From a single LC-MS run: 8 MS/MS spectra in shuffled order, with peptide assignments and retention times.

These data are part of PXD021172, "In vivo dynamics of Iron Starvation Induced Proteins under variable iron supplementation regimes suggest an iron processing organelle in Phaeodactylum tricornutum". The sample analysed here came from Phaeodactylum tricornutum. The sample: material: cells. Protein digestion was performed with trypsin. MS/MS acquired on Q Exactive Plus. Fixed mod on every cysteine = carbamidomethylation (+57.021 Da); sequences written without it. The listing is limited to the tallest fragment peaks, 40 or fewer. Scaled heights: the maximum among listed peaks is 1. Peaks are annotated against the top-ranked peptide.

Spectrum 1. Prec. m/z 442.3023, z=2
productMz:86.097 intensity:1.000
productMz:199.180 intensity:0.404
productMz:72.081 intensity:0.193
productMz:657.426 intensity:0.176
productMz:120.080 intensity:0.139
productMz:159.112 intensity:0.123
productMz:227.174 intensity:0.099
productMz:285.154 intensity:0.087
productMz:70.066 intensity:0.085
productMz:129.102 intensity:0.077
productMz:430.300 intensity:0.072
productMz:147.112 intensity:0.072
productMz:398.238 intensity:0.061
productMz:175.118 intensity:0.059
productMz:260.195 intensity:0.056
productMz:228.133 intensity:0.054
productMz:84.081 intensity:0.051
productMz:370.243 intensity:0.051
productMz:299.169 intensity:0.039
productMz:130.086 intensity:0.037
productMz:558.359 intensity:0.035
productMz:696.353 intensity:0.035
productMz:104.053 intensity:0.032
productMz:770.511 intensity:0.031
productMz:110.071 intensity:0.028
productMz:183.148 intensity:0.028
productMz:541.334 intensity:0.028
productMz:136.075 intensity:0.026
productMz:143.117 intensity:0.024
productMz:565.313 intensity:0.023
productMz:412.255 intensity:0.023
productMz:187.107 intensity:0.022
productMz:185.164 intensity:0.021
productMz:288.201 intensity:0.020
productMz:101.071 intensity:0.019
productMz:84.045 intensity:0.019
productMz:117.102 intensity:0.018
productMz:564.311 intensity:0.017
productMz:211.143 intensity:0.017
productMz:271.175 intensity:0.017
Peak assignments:
  147.11 y1 +K
  260.20 y2 +I
  430.30 y4 +GL
  558.36 y5 +Q
  657.43 y6 +V
  770.51 y7 +I
  227.17 b2 +LI
  129.10 y1-H2O
  130.09 y1-NH3
  541.33 y5-NH3
  199.18 a2
  228.13 internal VQ
  285.15 internal VQG
  299.17 internal QGL
  398.24 internal IVQG
  412.26 internal QGLI
  72.08 imm V
  84.05 imm Q-NH3
  84.08 imm K-NH3
  86.10 imm L/I
  101.07 imm Q
Leading candidate: LIVQGLIK, 99%
Retention time: 44.9 min

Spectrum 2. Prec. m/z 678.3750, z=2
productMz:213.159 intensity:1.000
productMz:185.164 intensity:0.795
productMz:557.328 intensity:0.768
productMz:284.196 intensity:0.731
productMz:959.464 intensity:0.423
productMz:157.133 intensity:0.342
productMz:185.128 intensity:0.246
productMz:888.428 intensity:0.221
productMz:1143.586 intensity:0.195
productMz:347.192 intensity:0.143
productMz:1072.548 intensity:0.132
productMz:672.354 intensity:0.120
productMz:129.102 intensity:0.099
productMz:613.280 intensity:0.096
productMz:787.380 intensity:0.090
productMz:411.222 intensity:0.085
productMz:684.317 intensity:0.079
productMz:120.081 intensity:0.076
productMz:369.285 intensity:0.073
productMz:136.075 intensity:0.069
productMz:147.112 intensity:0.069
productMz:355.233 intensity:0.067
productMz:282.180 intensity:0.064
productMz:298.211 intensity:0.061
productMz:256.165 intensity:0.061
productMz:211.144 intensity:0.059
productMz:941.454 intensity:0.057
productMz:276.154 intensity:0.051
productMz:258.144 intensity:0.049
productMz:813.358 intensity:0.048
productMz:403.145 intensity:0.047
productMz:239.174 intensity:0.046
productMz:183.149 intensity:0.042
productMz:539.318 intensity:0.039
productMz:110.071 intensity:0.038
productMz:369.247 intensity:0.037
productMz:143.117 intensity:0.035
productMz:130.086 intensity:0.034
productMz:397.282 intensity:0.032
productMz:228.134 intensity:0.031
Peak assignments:
  147.11 y1 +K
  276.15 y2 +E
  347.19 y3 +A
  557.33 y5 +PL
  672.35 y6 +D
  787.38 y7 +D
  888.43 y8 +T
  959.46 y9 +A
  1072.55 y10 +I
  1143.59 y11 +A
  213.16 b2 +VL
  284.20 b3 +A
  397.28 b4 +I
  129.10 y1-H2O
  130.09 y1-NH3
  258.14 y2-H2O
  539.32 y5-H2O
  941.45 y9-H2O
  185.16 a2
  369.29 a4
  157.13 internal LA-CO
  183.15 internal PL-CO
  185.13 internal LA
  211.14 internal PL
  256.17 internal AIA
  282.18 internal PLA
  298.21 internal LAI
  369.25 internal LAIA
  403.15 internal ATDD
  411.22 internal PLAE
Leading candidate: VLAIATDDPLAEK, 99%
Retention time: 49.6 min

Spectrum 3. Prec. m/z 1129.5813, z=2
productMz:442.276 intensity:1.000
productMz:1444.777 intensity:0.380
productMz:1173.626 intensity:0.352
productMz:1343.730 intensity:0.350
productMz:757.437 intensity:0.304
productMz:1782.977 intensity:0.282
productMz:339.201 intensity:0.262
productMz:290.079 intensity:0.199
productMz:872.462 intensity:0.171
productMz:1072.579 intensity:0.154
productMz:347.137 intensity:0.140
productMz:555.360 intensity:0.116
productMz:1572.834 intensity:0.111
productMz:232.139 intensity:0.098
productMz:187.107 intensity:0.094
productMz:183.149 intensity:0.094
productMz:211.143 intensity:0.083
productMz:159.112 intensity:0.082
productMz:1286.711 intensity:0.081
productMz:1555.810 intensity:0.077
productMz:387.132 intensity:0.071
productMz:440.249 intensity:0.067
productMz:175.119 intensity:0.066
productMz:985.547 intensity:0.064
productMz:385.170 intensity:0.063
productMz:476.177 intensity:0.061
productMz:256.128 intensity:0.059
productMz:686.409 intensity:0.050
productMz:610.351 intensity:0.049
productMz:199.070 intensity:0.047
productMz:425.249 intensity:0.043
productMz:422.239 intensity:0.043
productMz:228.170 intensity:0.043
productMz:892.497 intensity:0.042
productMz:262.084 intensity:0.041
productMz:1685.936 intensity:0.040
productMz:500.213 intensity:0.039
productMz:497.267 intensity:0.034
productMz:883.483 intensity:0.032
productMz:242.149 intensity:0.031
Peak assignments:
  175.12 y1 +R
  232.14 y2 +G
  442.28 y4 +PI
  555.36 y5 +I
  757.44 y7 +AM
  872.46 y8 +D
  985.55 y9 +I
  1072.58 y10 +S
  1173.63 y11 +T
  1286.71 y12 +I
  1343.73 y13 +G
  1444.78 y14 +T
  1572.83 y15 +Q
  1782.98 y17 +PL
  187.11 b2 +SV
  347.14 b3 +C
  476.18 b4 +E
  425.25 y4-NH3
  1555.81 y15-NH3
  883.48 y17-NH3 2+
  159.11 a2
  183.15 internal PL-CO
  211.14 internal PL
  242.15 internal LQ
  262.08 internal CE-CO
  290.08 internal CE
  339.20 internal PLQ
  387.13 internal CEP
  440.25 internal PLQT
  497.27 internal PLQTG
  500.21 internal CEPL
  610.35 internal PLQTGI
Leading candidate: SVCEPLQTGITSIDAMIPIGR, 99%
Retention time: 77.7 min

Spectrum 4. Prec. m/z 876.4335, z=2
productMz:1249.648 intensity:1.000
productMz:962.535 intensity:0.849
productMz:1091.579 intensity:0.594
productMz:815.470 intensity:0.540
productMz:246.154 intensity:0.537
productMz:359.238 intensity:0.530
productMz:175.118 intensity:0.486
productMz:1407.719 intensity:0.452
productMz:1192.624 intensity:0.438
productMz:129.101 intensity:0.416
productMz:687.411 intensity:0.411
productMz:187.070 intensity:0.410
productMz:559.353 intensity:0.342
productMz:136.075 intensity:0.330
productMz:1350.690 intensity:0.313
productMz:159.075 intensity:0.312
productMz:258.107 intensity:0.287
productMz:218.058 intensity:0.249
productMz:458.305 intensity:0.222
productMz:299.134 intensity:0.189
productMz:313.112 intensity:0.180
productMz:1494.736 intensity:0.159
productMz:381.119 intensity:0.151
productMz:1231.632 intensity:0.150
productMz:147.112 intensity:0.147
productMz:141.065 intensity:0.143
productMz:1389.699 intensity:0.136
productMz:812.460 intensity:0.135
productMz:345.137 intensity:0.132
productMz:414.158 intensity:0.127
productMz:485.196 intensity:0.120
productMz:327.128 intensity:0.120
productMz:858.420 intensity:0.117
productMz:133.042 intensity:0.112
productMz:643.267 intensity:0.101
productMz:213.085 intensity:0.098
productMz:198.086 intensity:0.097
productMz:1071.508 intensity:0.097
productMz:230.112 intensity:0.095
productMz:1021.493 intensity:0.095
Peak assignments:
  175.12 y1 +R
  246.15 y2 +A
  359.24 y3 +I
  458.31 y4 +V
  559.35 y5 +T
  687.41 y6 +Q
  815.47 y7 +Q
  962.54 y8 +F
  1091.58 y9 +E
  1192.62 y10 +T
  1249.65 y11 +G
  1350.69 y12 +T
  1407.72 y13 +G
  1494.74 y14 +S
  187.07 b2 +AD
  258.11 b3 +A
  345.14 b4 +S
  1231.63 y11-H2O
  1389.70 y13-H2O
  327.13 b4-H2O
  485.20 b6-H2O
  643.27 b8-H2O
  159.08 a2
  230.11 a3
Leading candidate: ADASGTGTEFQQTVIAR, 99%
Retention time: 39.2 min

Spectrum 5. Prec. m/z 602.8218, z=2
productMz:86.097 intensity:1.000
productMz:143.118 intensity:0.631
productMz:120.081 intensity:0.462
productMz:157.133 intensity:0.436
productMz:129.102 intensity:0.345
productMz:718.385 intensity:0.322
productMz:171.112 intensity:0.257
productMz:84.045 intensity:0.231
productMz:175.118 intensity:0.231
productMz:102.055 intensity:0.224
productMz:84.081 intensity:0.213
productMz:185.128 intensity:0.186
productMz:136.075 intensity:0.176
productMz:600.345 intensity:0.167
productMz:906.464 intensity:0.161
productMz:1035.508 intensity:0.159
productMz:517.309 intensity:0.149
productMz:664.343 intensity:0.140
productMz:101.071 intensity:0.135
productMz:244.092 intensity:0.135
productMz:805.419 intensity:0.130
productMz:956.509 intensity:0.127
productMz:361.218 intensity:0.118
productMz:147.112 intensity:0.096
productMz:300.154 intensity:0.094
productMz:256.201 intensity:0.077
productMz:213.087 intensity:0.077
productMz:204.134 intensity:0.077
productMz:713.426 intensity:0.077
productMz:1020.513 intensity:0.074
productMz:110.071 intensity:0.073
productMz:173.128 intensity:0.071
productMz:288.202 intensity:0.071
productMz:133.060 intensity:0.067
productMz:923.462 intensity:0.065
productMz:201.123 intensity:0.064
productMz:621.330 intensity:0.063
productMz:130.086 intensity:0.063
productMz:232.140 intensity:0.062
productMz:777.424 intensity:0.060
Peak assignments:
  175.12 y1 +R
  361.22 y3 +SV
  517.31 y5 +GV
  664.34 y6 +M(ox)
  777.42 y7 +I
  1020.51 y9 +DQ
  185.13 b2 +AI
  300.15 b3 +D
  600.35 y6-CH4SO
  713.43 y7-CH4SO
  956.51 y9-CH4SO
  157.13 a2
  84.05 imm Q-NH3
  86.10 imm L/I
  101.07 imm Q
Leading candidate: AIDQIM(ox)GVSVR, 99%
Retention time: 35.7 min

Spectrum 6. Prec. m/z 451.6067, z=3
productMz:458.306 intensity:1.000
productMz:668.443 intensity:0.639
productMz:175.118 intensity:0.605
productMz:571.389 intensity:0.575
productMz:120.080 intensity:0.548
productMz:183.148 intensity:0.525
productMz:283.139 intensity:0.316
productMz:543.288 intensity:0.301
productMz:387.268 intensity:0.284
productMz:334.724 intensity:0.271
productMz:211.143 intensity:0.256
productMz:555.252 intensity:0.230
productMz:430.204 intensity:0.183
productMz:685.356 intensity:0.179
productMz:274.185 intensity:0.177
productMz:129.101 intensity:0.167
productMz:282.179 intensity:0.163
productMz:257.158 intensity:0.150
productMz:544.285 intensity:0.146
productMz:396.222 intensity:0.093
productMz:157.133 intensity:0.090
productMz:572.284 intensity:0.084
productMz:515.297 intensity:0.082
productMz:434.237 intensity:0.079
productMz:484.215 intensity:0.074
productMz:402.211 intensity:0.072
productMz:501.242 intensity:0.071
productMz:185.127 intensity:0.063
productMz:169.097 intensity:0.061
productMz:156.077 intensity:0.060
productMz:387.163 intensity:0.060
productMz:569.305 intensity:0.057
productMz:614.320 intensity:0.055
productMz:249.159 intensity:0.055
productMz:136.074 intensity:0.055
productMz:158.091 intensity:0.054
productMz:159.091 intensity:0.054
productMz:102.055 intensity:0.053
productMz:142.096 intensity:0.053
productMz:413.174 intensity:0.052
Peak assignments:
  175.12 y1 +R
  274.19 y2 +V
  387.27 y3 +I
  458.31 y4 +A
  571.39 y5 +L
  668.44 y6 +P
  334.72 y6 2+
  211.14 b2 +LP
  282.18 b3 +A
  396.22 b4 +N
  543.29 b5 +F
  614.32 b6 +A
  685.36 b7 +A
  158.09 y1-NH3
  257.16 y2-NH3
  183.15 a2
  515.30 a5
  157.13 internal LA-CO
  169.10 internal PA
  185.13 internal LA
  283.14 internal PAN
  430.20 internal PANF
  501.24 internal PANFA
  120.08 imm F
Leading candidate: LPANFAAPLAIVR, 99%
Retention time: 62.1 min

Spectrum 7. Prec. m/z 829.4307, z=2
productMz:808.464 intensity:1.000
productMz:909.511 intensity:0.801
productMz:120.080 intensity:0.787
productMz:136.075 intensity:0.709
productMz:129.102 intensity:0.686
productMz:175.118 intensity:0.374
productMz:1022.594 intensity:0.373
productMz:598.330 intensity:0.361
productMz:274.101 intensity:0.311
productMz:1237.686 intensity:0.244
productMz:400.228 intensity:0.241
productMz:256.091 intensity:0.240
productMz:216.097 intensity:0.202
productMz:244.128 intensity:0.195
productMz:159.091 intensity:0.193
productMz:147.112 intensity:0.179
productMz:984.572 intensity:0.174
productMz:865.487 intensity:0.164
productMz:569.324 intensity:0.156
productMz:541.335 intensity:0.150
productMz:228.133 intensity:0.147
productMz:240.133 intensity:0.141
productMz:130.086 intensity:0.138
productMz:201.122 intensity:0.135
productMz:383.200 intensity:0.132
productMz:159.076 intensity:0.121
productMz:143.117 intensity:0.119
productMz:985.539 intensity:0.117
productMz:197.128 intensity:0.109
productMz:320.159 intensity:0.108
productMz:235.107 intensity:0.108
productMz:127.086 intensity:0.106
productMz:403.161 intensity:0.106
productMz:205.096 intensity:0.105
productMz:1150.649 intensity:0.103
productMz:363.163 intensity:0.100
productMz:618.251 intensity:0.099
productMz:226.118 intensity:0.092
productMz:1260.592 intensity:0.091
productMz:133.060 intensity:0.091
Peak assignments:
  175.12 y1 +R
  400.23 y3 +PQ
  598.33 y5 +PT
  808.46 y7 +PL
  909.51 y8 +T
  1022.59 y9 +I
  1150.65 y10 +Q
  1237.69 y11 +S
  274.10 b3 +DGT
  383.20 y3-NH3
  256.09 b3-H2O
  403.16 b4-H2O
  618.25 b6-H2O
  159.08 internal GT
  216.10 internal SQ
  226.12 internal PQ
  235.11 internal FS
  363.16 internal FSQ
  120.08 imm F
Leading candidate: DGTFSQITPLPTPQR, 99%
Retention time: 53.9 min

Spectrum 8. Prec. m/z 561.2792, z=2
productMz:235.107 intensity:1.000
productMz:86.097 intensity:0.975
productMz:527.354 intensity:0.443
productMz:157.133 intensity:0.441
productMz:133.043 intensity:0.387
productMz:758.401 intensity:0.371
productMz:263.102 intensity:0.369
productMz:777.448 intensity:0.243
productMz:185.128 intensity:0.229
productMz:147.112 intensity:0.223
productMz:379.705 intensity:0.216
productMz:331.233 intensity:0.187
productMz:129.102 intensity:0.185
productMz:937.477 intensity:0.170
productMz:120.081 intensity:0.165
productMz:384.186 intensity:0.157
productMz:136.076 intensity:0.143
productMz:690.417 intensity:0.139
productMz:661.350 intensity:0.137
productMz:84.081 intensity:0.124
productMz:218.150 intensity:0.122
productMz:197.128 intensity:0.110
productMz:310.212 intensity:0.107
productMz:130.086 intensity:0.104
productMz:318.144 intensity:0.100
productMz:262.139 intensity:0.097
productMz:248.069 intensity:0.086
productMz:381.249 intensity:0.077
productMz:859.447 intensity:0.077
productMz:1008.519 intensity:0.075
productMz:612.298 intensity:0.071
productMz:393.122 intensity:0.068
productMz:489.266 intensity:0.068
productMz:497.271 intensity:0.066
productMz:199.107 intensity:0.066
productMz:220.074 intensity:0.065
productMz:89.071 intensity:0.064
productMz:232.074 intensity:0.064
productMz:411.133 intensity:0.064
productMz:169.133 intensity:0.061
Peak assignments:
  147.11 y1 +K
  262.14 y2 +D
  489.27 y4 +NI
  661.35 y6 +TA
  758.40 y7 +P
  379.71 y7 2+
  859.45 y8 +T
  263.10 b2 +DF
  129.10 y1-H2O
  130.09 y1-NH3
  235.11 a2
  199.11 internal TP
  384.19 internal PTAN
  497.27 internal PTANI
  612.30 internal PTANID
  84.08 imm K-NH3
  86.10 imm L/I
  120.08 imm F
Leading candidate: DFTPTANIDK, 99%
Another precursor seems to contribute: LACSYPVLAK (2+), giving b2 185.13, y2 218.15, y3 331.23, y5 527.35, y6 690.42, y7 777.45, y8 937.48, y9 1008.52
Retention time: 35.0 min